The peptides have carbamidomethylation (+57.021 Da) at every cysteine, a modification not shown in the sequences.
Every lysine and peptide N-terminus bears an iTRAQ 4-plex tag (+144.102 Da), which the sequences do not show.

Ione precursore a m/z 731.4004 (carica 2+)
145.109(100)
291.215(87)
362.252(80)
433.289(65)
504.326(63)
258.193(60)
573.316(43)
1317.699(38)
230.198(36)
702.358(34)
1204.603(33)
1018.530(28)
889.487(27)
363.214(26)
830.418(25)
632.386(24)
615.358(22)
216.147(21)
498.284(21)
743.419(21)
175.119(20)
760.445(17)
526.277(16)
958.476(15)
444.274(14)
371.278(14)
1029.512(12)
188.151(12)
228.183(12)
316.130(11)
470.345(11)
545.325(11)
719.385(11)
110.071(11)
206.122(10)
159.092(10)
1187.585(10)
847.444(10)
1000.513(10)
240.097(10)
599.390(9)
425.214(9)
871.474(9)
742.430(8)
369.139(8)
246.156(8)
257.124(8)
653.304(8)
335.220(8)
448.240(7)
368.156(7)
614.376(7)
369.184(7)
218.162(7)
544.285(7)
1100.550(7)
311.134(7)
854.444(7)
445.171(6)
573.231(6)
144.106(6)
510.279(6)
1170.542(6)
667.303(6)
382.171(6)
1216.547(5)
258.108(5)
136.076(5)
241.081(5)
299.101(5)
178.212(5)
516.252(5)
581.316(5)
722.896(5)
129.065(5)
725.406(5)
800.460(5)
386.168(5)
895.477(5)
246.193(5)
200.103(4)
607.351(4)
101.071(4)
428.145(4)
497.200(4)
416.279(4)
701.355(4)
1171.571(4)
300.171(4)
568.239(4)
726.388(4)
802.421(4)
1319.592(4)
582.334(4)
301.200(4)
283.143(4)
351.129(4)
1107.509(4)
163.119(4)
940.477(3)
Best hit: LWEEQQAAAK, 0.99
Calculated mass: 1460.7867 Da; Explained intensity: 65%; Backbone bonds with an ion: 9 of 9; Protein match: Glucosidase 2 subunit beta (Prkcsh, O08795); Position in protein: 197-206; Observed mass: 1460.786 Da; Order not fixed by the main ion series: none
Marked peaks: 145.109 [cleaved tag], 291.215 [y1], 362.252 [y2], 433.289 [y3], 504.326 [y4], 258.193 [b1], 573.316 [b3], 230.198 [a1], 702.358 [b4], 1204.603 [y9], 1018.530 [y8], 889.487 [y7], 830.418 [b5], 632.386 [y5], 615.358 [y5-NH3], 743.419 [y6-NH3], 760.445 [y6], 958.476 [b6], 444.274 [b2], 1029.512 [b7], 316.130 [int(WE)], 545.325 [a3], 159.092 [immonium W], 1187.585 [y9-NH3], 1000.513 [y8-H2O], 240.097 [int(EQ-H2O)], 871.474 [y7-H2O], 257.124 [int(QQ)], 368.156 [int(EQQ-H2O)], 1100.550 [b8], 445.171 [int(WEE)], 573.231 [int(WEEQ)], 258.108 [int(EQ)], 386.168 [int(EQQ)], 200.103 [int(QA)], 101.071 [immonium Q], 416.279 [a2], 802.421 [a5]

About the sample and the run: The sample material stems from Mus musculus. Sample conditions: material: sperm; itraq mix: Cmtm4 knockout and wild type. The digestion used trypsin. Data acquired on Q Exactive.